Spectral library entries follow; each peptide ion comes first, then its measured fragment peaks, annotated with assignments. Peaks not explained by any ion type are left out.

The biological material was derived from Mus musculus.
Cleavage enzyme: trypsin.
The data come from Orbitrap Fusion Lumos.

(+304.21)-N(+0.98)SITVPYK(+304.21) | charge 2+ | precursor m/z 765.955
305.214:13 cleaved tag
420.241:58 b1
451.319:28 y1
507.272:13 b2
592.362:4 a3
614.382:4 y2
620.357:11 b3
693.407:2 a4
703.393:13 b4-H2O
711.435:100 y3
721.403:27 b4
792.478:10 a5
802.462:15 b5-H2O
810.503:8 y4
820.473:26 b5
911.552:4 y5
1080.594:2 b7
1111.667:11 y7
Chance of being right: 99%

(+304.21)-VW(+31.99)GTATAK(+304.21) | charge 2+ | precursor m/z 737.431
305.214:100 cleaved tag
376.288:49 a1
404.283:82 b1
451.320:85 y1
522.357:39 y2
622.352:28 b2
623.406:25 y3
694.442:26 y4
728.423:14 p-H2O++
780.421:33 b4
851.460:38 b5
952.508:37 b6
1023.544:21 b7
1070.580:32 y7
Chance of being right: 90%